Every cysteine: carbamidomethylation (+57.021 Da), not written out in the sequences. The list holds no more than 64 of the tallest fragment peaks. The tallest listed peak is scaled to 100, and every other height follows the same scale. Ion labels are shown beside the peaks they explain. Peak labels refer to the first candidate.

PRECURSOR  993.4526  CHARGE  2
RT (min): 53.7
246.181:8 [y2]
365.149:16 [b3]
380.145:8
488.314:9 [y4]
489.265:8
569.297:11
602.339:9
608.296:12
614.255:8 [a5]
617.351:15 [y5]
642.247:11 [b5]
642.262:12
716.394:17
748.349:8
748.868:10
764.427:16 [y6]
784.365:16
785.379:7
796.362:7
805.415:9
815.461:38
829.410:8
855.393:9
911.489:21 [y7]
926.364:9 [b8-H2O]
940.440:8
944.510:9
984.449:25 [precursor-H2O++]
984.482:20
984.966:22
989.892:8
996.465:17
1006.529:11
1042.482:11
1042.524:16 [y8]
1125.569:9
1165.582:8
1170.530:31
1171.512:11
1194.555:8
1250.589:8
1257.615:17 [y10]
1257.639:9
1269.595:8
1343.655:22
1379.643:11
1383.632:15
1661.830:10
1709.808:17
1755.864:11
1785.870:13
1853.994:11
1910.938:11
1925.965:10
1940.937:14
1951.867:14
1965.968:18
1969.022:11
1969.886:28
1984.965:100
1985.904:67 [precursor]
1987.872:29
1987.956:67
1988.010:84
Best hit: NYSNYSSQMFFEEIVK - highly likely, 90%
Explained intensity: 21%
Cleavages seen: 9 of 15
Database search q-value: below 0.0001
Protein: Uncharacterized protein (D1632_00280, A0A3M7LEX2)
Species: Chryseobacterium nematophagum
Measured neutral mass: 1984.891 Da
Likely co-fragmented peptide: LFDILNVENAASESTYAK (2+), giving y5 569.297, b6 716.394, b8 944.510, y11 1170.530, y12 1269.595, y13 1383.632

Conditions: Sample origin: Chryseobacterium nematophagum. Recorded for this sample: material: culture supernatant (secreted proteins); time: overnight culture; extract: TCA precipitation. Enzyme: trypsin. Instrument | timsTOF HT.